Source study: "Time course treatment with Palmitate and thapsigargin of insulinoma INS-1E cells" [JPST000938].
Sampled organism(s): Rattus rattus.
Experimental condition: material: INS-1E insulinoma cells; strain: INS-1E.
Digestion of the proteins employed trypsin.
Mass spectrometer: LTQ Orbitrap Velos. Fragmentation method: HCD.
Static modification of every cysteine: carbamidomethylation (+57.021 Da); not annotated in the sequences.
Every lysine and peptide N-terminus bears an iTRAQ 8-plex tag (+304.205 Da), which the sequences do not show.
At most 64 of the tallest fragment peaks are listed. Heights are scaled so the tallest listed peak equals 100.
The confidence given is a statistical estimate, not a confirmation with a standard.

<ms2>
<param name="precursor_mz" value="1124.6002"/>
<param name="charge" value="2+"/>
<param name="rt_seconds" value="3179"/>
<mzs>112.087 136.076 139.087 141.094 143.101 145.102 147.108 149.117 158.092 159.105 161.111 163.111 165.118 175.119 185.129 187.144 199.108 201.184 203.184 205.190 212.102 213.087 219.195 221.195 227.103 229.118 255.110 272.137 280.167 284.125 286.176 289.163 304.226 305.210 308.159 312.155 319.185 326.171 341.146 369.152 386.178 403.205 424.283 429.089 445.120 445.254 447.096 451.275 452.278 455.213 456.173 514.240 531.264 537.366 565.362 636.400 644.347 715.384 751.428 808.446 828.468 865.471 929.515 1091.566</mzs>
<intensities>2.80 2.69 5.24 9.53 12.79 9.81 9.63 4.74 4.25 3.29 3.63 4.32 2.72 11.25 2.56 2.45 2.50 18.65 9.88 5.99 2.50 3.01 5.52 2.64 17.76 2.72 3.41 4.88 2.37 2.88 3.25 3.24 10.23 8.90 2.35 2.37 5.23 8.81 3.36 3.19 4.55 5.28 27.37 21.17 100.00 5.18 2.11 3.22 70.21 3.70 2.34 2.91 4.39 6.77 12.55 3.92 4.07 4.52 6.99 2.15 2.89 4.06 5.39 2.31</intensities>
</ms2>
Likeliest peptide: FIADGGPEVETIALQNNR
Certainty: confident
Molecular formula: C91[13C]7H158N27[15N]O32
Calculated mass: 2247.1802 Da
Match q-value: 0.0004
Source protein: SURP and G-patch domain-containing protein 1 (Sugp1, Q68FU8)
Observed mass: 2247.186 Da
Order not fixed by the main ion series: P7-E8, V9-E10
Peak labels:
  112.087 immonium R-NH3
  158.092 y1-NH3
  175.119 y1
  212.102 int. GGP
  272.137 y2-NH3
  284.125 int. GPE
  286.176 int. TIA
  289.163 y2
  305.210 intact tag
  308.159 int. PEV-H2O
  326.171 int. PEV
  341.146 int. GGPE
  386.178 y3-NH3
  403.205 y3
  424.283 a1
  452.278 b1
  455.213 int. PEVE
  514.240 y4-NH3
  531.264 y4
  537.366 a2
  565.362 b2
  636.400 b3
  644.347 y5
  715.384 y6
  751.428 b4
  808.446 b5
  828.468 y7
  865.471 b6
  929.515 y8
  1091.566 b8